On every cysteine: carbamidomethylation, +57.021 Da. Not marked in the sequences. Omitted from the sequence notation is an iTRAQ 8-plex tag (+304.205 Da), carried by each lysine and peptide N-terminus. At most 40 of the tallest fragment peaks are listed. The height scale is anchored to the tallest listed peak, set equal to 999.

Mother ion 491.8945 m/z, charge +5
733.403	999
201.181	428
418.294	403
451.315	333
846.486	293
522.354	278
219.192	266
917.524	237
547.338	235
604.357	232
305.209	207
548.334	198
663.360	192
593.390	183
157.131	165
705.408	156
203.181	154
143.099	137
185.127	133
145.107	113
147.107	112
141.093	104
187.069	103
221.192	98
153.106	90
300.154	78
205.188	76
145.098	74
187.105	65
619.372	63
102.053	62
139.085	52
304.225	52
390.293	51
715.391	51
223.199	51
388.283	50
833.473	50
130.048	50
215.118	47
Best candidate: LEGELALADKDVAAK 0.99
Modified residues: only the fixed ones
Chemical formula: C88[13C]21H187N26[15N]3O33
Intensity explained: 68%
Bonds covered: 9 of 14
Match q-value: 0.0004
Taxon: Mus musculus
Order not fixed by the main ion series: L7-V12
Explained peaks:
451.315	y1
522.354	y2
593.390	y3
418.294	b1
547.338	b2
604.357	b3
733.403	b4
846.486	b5
917.524	b6
715.391	b4-18
705.408	a4
157.131	internal-LA-28
185.127	internal-LA
187.069	internal-EG
300.154	internal-GEL
548.334	internal-DK
619.372	internal-ADK
663.360	internal-DKD
102.053	imm. E
305.209	intact tag

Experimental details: Taxonomy: Mus musculus. Conditions of this sample: material: cultured fibroblast cells; time: 24 h treatment; medium: DMEM with 10% fetal bovine serum; mixed in run: normal NIH-3T3 and Ras-transformed NIH-3T3 cells treated with vehicle (DMSO), geldanamycin, PU-H71 or pochoxime A. Protease used: trypsin. Acquisition was done on TripleTOF 5600.